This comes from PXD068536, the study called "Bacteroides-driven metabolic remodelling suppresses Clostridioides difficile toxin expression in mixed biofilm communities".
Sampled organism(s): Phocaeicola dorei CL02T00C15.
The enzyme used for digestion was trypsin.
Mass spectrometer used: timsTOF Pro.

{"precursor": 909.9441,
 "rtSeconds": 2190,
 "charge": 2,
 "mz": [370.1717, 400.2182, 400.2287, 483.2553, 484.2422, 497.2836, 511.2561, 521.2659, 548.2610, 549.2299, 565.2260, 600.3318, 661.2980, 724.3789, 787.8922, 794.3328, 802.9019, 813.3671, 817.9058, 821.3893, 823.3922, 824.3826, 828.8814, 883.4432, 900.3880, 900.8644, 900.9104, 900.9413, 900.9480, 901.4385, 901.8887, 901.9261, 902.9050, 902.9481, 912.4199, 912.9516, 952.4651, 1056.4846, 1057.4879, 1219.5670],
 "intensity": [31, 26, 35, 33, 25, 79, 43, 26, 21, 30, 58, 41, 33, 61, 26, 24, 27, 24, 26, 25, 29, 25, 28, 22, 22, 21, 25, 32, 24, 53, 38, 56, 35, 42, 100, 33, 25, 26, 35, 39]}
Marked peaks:
m/z 370.1717: b4-H2O
m/z 400.2287: y4
m/z 483.2553: b5-H2O
m/z 484.2422: b5-NH3
m/z 497.2836: y5
m/z 600.3318: b6
m/z 900.9413: precursor-H2O++
m/z 901.4385: precursor-H2O++ isotope
m/z 1056.4846: y10
Best match: SQATLVYGQMNEPPGAR (confidence 0.90)
Mods: none
Elemental formula: C77H123N23O26S
Theoretical neutral mass: 1817.8730 Da
Precursor error: +0.3 ppm
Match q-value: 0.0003
Taxon: Phocaeicola dorei